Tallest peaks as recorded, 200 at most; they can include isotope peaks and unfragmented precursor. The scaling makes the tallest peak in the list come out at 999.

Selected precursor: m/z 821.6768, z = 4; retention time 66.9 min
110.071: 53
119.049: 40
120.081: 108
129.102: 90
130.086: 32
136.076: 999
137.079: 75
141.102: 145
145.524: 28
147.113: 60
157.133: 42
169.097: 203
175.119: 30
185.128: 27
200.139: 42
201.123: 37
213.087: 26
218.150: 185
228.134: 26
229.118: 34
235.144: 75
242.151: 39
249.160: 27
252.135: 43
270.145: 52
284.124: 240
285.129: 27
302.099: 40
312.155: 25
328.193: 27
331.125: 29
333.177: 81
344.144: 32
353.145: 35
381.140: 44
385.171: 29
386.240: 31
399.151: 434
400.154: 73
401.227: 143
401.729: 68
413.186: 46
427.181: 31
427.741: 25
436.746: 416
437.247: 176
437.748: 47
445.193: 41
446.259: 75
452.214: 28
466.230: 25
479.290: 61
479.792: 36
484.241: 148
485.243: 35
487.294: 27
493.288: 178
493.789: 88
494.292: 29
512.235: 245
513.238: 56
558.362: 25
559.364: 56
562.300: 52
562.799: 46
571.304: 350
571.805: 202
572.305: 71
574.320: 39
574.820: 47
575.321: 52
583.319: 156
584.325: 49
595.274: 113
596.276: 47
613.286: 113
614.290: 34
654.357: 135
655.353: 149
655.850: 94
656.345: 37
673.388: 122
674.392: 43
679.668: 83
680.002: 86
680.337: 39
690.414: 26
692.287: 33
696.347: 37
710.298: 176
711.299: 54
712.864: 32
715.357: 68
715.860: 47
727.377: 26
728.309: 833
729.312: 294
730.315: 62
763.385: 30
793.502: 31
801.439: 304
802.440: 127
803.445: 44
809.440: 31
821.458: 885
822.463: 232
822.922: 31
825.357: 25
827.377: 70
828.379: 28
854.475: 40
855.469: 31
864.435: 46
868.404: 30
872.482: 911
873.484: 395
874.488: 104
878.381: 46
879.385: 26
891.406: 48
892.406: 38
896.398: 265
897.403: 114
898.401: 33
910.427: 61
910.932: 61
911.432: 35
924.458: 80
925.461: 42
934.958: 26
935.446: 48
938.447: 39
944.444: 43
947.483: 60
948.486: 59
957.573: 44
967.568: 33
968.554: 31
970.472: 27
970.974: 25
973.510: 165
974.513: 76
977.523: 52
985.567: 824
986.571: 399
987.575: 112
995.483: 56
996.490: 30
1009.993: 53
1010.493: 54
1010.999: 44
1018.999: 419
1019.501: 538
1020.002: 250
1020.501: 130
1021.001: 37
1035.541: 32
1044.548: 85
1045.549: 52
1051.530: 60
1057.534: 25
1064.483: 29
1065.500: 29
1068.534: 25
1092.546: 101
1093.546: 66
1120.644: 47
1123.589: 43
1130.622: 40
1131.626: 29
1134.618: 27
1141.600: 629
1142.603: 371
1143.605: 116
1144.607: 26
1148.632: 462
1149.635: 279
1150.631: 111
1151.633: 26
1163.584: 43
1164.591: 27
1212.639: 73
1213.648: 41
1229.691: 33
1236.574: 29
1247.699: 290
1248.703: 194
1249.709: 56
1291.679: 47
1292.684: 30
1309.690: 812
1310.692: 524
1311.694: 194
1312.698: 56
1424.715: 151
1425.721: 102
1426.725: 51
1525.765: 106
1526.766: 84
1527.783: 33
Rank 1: KGSITSVQAIYVPADDLTDPAPATAFAHLDAK (prob. 99%)
Mass error: +0.3 ppm
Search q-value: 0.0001
Source protein: ATP synthase subunit beta (atpD, A0A857DMA9)
Organism: Dehalobacter restrictus
Observed mass: 3282.678 Da
Assignments: y(1) at 147.11 | y(2) at 218.15 | y(3) at 333.18 | y(4) at 446.26 | y(5) at 583.32 | y(6) at 654.36 | y(9) at 973.51 | y(10) at 1044.55 | y(11) at 1141.60 | y(11)++ at 571.30 | y(12) at 1212.64 | y(13) at 1309.69 | y(13)++ at 655.35 | y(14) at 1424.72 | y(14)++ at 712.86 | y(15) at 1525.77 | y(15)++ at 763.39 | y(18)++ at 934.96 | y(19)++ at 970.47 | y(20)++ at 1019.00 | y(20)+++ at 679.67 | y(21)++ at 1068.53 | b(4) at 386.24 | b(6) at 574.32 | b(7) at 673.39 | b(8) at 801.44 | b(8)++ at 401.23 | b(9) at 872.48 | b(9)++ at 436.75 | b(10) at 985.57 | b(10)++ at 493.29 | b(11) at 1148.63 | b(11)++ at 574.82 | b(12) at 1247.70 | y(1)-H2O at 129.10 | y(1)-NH3 at 130.09 | y(2)-H2O at 200.14 | y(2)-NH3 at 201.12 | y(11)-H2O at 1123.59 | y(11)-H2O++ at 562.30 | y(13)-H2O at 1291.68 | y(20)-H2O++ at 1009.99 | b(2)-NH3 at 169.10 | b(5)-H2O++ at 235.14 | b(7)-H2O++ at 328.19 | b(9)-H2O at 854.48 | b(9)-H2O++ at 427.74 | b(11)-H2O at 1130.62 | b(12)-H2O at 1229.69 | a(10) at 957.57 | internal AI-CO at 157.13 | internal AI at 185.13 | internal DP at 213.09 | internal VQ at 228.13 | internal DL at 229.12 | internal PAT-H2O at 252.14 | internal PAT at 270.15 | internal PAD at 284.12 | internal ADD at 302.10 | internal DDL at 344.14 | internal TDPA at 385.17 | internal PADD at 399.15 | internal DDLT at 445.19 | internal PADDL at 512.24 | internal PADDLT at 613.29 | Imm-H at 110.07 | Imm-F at 120.08 | Imm-Y at 136.08 | Imm-Y isotope at 137.08 | internal PAD isotope at 285.13 | internal PADD isotope at 400.15 | b(8)++ isotope at 401.73 | b(9)++ isotope at 437.25 | b(9)++ 2nd isotope at 437.75 | b(10)++ isotope at 493.79 | b(10)++ 2nd isotope at 494.29 | internal PADDL isotope at 513.24 | y(11)-H2O++ isotope at 562.80 | y(11)++ isotope at 571.81 | y(11)++ 2nd isotope at 572.31 | b(11)++ isotope at 575.32 | y(5) isotope at 584.33 | internal PADDLT isotope at 614.29 | y(13)++ isotope at 655.85 | b(7) isotope at 674.39 | y(20)+++ isotope at 680.00 | y(20)+++ 2nd isotope at 680.34 | b(8) isotope at 802.44 | b(8) 2nd isotope at 803.45 | b(9) isotope at 873.48 | b(9) 2nd isotope at 874.49 | y(19)++ isotope at 970.97 | y(9) isotope at 974.51 | b(10) isotope at 986.57 | b(10) 2nd isotope at 987.58 | y(20)-H2O++ isotope at 1010.49 | y(20)-H2O++ 2nd isotope at 1011.00 | y(20)++ isotope at 1019.50 | y(20)++ 2nd isotope at 1020.00 | y(20)++ 3rd isotope at 1020.50 | y(10) isotope at 1045.55 | b(11)-H2O isotope at 1131.63 | y(11) isotope at 1142.60 | y(11) 2nd isotope at 1143.61 | y(11) 3rd isotope at 1144.61 | b(11) isotope at 1149.64 | b(11) 2nd isotope at 1150.63 | b(11) 3rd isotope at 1151.63 | y(12) isotope at 1213.65 | b(12) isotope at 1248.70 | b(12) 2nd isotope at 1249.71 | y(13)-H2O isotope at 1292.68 | y(13) isotope at 1310.69 | y(13) 2nd isotope at 1311.69 | y(13) 3rd isotope at 1312.70 | y(14) isotope at 1425.72 | y(14) 2nd isotope at 1426.73 | y(15) isotope at 1526.77 | y(15) 2nd isotope at 1527.78

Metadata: The analysed material came from Dehalobacter restrictus. Digest: trypsin. The mass spectrometer used was Orbitrap Exploris 480, with HCD as the fragmentation method.